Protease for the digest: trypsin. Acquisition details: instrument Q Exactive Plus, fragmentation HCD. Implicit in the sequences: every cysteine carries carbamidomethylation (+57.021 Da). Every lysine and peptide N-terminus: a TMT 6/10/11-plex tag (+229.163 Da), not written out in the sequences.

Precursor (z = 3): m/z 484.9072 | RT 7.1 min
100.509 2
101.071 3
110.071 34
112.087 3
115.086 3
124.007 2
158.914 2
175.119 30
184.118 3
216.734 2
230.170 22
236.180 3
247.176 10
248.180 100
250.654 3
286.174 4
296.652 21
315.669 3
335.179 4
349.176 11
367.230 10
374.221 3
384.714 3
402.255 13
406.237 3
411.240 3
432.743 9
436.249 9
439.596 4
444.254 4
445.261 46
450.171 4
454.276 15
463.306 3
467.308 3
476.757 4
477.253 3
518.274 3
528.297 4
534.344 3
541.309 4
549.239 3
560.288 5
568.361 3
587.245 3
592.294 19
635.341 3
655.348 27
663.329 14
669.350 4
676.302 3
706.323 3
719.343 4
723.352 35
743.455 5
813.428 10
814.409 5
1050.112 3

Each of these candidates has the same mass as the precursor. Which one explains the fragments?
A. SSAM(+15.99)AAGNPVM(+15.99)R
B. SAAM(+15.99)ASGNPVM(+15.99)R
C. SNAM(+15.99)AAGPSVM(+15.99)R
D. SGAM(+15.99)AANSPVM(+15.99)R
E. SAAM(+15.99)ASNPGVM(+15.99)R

D - SGAM(+15.99)AANSPVM(+15.99)R. Matches among the b and y ions: 2 for A, 2 for B, 1 for C, 7 for D and 1 for E.

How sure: 98%
Identified fragments:
b3	445.26
y1	175.12
y6-CH4SO	655.35
whole tag	230.17
b4	592.29
y4-CH4SO	454.28
b5	663.33
b4-CH4SO	528.30
y5-CH4SO	541.31
y6	719.34
y4	518.27
b2	374.22
imm. R-NH3	112.09